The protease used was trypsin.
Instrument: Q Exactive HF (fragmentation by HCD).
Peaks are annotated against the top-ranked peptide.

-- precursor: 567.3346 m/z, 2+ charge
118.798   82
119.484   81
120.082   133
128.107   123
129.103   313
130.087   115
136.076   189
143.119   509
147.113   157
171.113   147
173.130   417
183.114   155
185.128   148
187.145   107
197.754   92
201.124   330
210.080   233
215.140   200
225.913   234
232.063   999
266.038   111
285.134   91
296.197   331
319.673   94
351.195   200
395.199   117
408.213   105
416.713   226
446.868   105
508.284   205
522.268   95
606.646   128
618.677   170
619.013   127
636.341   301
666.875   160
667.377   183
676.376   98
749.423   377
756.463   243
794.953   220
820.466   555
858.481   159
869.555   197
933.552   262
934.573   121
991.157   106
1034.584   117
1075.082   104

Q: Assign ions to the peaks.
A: y7 820.466, a2 173.130, y6 749.423, b3-18 296.197, b2 201.124, y1-18 129.103, y5 636.341, y8 933.552, y7-64 756.463, y4 508.284, y8-64 869.555, y1 147.113, b2-18 183.114, y3 395.199, y9 1034.584, y1-17 130.087

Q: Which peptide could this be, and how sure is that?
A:
1) VTLALQLM(ox)TK (confidence 99%)

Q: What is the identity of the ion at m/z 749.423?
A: m/z 749.423 is labelled y6, which refers to the last 6 residues (LQLMTK), charge 1+.

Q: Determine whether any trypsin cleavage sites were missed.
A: Count: 0.

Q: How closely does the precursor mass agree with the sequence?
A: The error is +1.8 ppm relative to the theoretical m/z of 567.3336.

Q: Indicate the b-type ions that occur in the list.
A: b2.